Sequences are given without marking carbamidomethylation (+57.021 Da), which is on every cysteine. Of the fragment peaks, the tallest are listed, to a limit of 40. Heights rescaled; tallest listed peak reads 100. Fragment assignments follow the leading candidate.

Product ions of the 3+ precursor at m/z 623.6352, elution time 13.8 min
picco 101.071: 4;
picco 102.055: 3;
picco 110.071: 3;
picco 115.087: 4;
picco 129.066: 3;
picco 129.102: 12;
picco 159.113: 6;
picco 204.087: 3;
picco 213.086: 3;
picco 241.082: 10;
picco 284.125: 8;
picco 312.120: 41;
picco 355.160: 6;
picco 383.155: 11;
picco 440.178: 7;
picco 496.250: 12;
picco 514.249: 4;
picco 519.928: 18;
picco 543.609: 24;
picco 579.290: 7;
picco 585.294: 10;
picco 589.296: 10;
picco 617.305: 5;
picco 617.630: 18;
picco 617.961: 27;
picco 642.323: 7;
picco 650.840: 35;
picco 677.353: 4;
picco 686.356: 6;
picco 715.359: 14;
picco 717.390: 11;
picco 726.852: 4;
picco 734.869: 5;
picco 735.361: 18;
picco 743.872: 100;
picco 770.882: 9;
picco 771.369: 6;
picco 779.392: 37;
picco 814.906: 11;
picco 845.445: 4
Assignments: 589.296 = y5; 717.390 = y6 +K; 845.445 = y7 +Q; 650.840 = y11 2+; 715.359 = y12 2+ +E; 743.872 = y13 2+ +G; 779.392 = y14 2+ +A; 519.928 = y14 3+; 814.906 = y15 2+ +A; 543.609 = y15 3+; 241.082 = b2 +[Gln->pyro-Glu]-QE; 312.120 = b3 +A; 383.155 = b4 +A; 440.178 = b5 +G; 642.323 = y11-NH3 2+; 734.869 = y13-H2O 2+; 735.361 = y13-NH3 2+; 770.882 = y14-NH3 2+; 213.086 = a2; 284.125 = a3; 355.160 = a4; 617.630 = precursor-H2O 3+; 617.961 = precursor-NH3 3+; 129.066 = int. AG; 101.071 = imm(Q); 102.055 = imm(E)
Putative IDs:
* [Gln->pyro-Glu]-QEAAGEGRNQQKLRGED (confident)
Explained intensity: 84%
Bond coverage: 8 of 16
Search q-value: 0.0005
Protein: Golgi membrane protein 1 (GOLM1, Q8NBJ4)
Protein positions: 333-349
Measured neutral mass: 1867.884 Da

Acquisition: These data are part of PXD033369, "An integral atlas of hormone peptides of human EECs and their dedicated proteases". The sample originates from Homo sapiens. The peptides were measured without protease digestion. Measurements were performed with Orbitrap Exploris 480 as the instrument.